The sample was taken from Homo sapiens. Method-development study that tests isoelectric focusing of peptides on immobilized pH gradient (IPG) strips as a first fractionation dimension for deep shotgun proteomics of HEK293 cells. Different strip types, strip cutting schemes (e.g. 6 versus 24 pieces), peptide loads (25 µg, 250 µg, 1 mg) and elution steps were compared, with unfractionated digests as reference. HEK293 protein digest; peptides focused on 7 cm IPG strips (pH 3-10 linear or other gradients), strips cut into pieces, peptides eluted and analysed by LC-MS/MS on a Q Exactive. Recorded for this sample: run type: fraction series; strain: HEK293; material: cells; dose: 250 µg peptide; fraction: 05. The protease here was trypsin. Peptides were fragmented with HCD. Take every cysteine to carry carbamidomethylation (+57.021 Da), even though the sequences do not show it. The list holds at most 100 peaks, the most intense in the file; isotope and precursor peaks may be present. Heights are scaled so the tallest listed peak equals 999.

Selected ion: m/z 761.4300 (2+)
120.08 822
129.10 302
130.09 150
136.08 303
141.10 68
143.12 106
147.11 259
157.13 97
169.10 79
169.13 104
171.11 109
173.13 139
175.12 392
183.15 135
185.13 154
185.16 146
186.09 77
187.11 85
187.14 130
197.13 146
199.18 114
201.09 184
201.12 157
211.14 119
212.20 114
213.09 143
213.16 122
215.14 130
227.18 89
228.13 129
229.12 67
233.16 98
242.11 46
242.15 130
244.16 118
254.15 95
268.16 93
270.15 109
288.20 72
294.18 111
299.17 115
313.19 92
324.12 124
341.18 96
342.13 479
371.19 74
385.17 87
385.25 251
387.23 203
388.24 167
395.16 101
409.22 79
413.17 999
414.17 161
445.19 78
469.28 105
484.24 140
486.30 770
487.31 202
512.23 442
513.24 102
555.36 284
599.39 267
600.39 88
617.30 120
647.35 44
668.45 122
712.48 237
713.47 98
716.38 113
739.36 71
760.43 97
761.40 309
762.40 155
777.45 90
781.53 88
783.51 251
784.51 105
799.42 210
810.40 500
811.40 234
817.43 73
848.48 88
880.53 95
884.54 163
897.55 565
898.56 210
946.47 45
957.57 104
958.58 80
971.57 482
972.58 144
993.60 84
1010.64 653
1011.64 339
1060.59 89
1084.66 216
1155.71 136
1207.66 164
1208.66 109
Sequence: [-17.0265]-QTEAVLNALLPTLR
ID confidence: 99%
Not ruled out: none found
PTMs: cyclisation to pyroglutamate on the N-terminus
Precursor error: -7.1 ppm
Protein match: Kinesin-like protein KIF18A (KIF18A, Q8NI77)
Position in protein: 568-581
Observed mass: 1520.845 Da
Fragment ions: 175.12 [y1] | 288.20 [y2] | 486.30 [y4] | 599.39 [y5] | 712.48 [y6] | 783.51 [y7] | 897.55 [y8] | 1010.64 [y9] | 555.36 [y10++] | 213.09 [b2] | 342.13 [b3] | 413.17 [b4] | 512.23 [b5] | 739.36 [b7] | 810.40 [b8] | 469.28 [y4-NH3] | 880.53 [y8-NH3] | 993.60 [y9-NH3] | 324.12 [b3-H2O] | 395.16 [b4-H2O] | 385.17 [a4] | 143.12 [int AV-CO] | 157.13 [int AL-CO] | 171.11 [int AV] | 183.15 [int LP-CO] | 185.13 [int AL] | 185.16 [int VL-CO] | 186.09 [int NA] | 187.14 [int TL-CO] | 197.13 [int TL-H2O] | 199.18 [int LL-CO] | 201.09 [int EA] | 211.14 [int LP] | 213.16 [int VL] | 215.14 [int TL] | 227.18 [int LL] | 228.13 [int LN] | 299.17 [int LNA] | 414.17 [b4 isotope] | 487.31 [y4 isotope] | 513.24 [b5 isotope] | 784.51 [y7 isotope] | 811.40 [b8 isotope] | 898.56 [y8 isotope] | 1011.64 [y9 isotope]